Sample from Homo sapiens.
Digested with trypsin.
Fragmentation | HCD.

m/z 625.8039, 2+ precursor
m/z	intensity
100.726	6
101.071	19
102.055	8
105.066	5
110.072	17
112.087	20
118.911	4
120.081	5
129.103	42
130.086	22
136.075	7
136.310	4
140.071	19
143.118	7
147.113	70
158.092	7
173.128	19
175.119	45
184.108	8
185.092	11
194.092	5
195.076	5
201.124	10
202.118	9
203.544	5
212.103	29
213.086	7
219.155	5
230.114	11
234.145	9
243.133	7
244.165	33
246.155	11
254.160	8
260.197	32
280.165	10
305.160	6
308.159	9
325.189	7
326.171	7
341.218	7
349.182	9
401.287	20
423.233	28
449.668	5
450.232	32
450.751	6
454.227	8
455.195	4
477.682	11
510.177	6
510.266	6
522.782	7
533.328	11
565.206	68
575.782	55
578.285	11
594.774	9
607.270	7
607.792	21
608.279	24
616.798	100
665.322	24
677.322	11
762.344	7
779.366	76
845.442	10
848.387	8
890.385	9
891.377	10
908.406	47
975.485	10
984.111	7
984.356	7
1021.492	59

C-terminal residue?
R = arginine.

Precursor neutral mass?
1249.593 Da; that is (m/z − 1.00728) times 2.

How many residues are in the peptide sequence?
The peptide is 11 residues long.

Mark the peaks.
{"a1": 101.071, "immonium E": 102.055, "immonium R-NH3": 112.087, "y1-NH3": 158.092, "y1": 175.119, "a2": 202.118, "b2-H2O": 212.103, "b2-NH3": 213.086, "b2": 230.114, "internal LE": 243.133, "b3-H2O": 325.189, "b3-NH3": 326.171, "y3": 349.182, "y4": 450.232, "b4-H2O": 454.227, "y5": 578.285, "p-H2O^2": 616.798, "y6": 665.322, "y7-NH3": 762.344, "y7": 779.366, "y8-NH3": 891.377, "y8": 908.406, "y9": 1021.492}

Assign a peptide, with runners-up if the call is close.
- QTLENSQTSSR (confidence 99%)

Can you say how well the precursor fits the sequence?
Theory gives m/z 625.8022; the error is then +2.7 ppm.

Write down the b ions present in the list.
b2.

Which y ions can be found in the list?
y1, y3, y4, y5, y6, y7, y8 and y9.